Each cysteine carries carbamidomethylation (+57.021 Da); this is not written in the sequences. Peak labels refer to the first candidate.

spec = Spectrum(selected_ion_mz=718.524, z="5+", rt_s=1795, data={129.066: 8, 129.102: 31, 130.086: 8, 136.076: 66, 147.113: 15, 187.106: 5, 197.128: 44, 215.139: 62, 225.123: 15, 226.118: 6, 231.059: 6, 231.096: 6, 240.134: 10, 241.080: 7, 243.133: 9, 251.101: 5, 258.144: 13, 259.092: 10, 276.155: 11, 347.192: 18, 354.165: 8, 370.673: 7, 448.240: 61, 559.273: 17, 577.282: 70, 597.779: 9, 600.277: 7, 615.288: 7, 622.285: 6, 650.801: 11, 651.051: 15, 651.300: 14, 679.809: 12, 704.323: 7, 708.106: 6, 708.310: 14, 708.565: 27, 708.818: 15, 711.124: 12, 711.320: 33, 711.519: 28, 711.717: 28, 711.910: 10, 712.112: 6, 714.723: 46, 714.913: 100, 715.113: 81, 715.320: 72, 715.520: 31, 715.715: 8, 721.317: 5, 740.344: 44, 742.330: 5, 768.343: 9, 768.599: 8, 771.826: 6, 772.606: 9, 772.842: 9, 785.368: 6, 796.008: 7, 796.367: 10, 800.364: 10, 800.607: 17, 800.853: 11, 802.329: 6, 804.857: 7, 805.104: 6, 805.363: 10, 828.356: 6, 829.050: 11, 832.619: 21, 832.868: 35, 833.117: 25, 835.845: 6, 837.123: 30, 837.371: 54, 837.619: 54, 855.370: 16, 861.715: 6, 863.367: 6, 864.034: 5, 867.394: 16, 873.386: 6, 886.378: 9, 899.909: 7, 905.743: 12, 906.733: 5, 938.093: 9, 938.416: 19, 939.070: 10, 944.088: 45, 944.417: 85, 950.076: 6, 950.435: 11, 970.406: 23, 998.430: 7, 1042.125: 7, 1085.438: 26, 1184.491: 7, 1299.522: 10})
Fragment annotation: y1-H2O = 129.102; y1-NH3 = 130.086; Imm-Y = 136.076; y1 = 147.113; a2 = 215.139; b2-H2O = 225.123; int. DD = 231.059; int. TE = 231.096; int. EE-H2O = 241.080; b2 = 243.133; y2-H2O = 258.144; int. EE = 259.092; y2 = 276.155; y3 = 347.192; b3-H2O = 354.165; y6²⁺ = 370.673; y4 = 448.240; y5-H2O = 559.273; y5 = 577.282; precursor-H2O⁵⁺ = 714.723; precursor-NH3⁵⁺ = 714.913; precursor-NH3⁵⁺+i = 715.113; precursor-NH3⁵⁺+2i = 715.320; precursor-NH3⁵⁺+3i = 715.520; y6 = 740.344; y21³⁺ = 829.050; y14²⁺ = 835.845; y7-H2O = 837.371; y7 = 855.370; y22³⁺ = 867.394; b22³⁺ = 873.386; y15²⁺ = 886.378; b15-H2O²⁺ = 899.909; y24³⁺ = 944.088; y24³⁺+i = 944.417; b24³⁺ = 950.076; b16-H2O²⁺ = 950.435; y8 = 970.406; y9 = 1085.438; y10 = 1184.491; y11 = 1299.522
Best match: EIEEEKTEDKLKDNDTENKDVDDDYETAEK at M+1 (good)
Modified residues: none; Molecular formula: C147H231N37O67; Theoretical neutral mass: 3586.5806 Da; Share of listed intensity explained: 60%; Bond coverage: 17 of 29; Protein's organism: Homo sapiens

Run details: The biological material was derived from Homo sapiens. Enzyme used for proteolysis: trypsin. MS/MS fragmentation: HCD.